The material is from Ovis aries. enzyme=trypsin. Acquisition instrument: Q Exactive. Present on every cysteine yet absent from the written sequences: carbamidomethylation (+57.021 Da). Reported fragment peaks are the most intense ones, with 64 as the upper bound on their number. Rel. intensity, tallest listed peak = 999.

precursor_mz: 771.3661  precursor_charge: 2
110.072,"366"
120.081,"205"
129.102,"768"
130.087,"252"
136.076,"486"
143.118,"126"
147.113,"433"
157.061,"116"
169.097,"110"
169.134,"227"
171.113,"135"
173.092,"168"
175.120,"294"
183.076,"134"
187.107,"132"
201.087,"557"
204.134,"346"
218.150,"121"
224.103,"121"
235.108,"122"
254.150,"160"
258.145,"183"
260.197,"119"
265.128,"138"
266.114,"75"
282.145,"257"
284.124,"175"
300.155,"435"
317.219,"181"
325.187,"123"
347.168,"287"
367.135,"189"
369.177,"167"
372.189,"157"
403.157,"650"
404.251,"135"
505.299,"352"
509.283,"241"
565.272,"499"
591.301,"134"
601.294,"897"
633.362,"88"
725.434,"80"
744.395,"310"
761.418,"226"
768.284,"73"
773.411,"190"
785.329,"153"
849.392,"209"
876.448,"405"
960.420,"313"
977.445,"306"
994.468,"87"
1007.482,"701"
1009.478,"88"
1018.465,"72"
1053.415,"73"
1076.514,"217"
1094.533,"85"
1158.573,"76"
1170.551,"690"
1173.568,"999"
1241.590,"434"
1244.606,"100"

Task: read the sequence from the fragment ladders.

Given a precursor m/z of 771.3661 and a charge of 2+, the neutral mass equals 1540.718 Da.

y series read C-terminus first; origin at water plus a proton (19.018):
y1 147.113: +128.095 = K
y2 260.197: +113.084 = L/I
y4 404.251: +144.054 = tentatively G + S, order unknown
y5 505.299: +101.048 = T
y6 633.362: +128.063 = Q
y7 761.418: +128.056 = Q
y8 876.448: +115.030 = D
y9 1007.482: +131.034 = M
y10 1170.551: +163.069 = Y
y11 1241.590: +71.039 = A
From the last y ion to the whole peptide (MH+): 300.13 = tentatively H + Y, or N + W, order unknown

Partial sequence: <300.13>AYMDQQT<144.054>LK. Mass does not tell L from I, so L stands for either.

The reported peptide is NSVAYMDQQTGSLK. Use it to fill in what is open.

NSV accounts for the 300.13 gap (calc. 300.143).
GS accounts for the 144.054 gap (calc. 144.053).
Peptide mass: 1540.719 Da (calculated).

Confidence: firm
Interpreted peaks: y1-H2O = 129.102, y1-NH3 = 130.087, Y immonium = 136.076, y1 = 147.113, internal SVA = 258.145, y2 = 260.197, b3-NH3 = 284.124, b4 = 372.189, y4 = 404.251, y5 = 505.299, y6 = 633.362, y7-NH3 = 744.395, y7 = 761.418, y8 = 876.448, y9 = 1007.482, y10 = 1170.551, y11 = 1241.590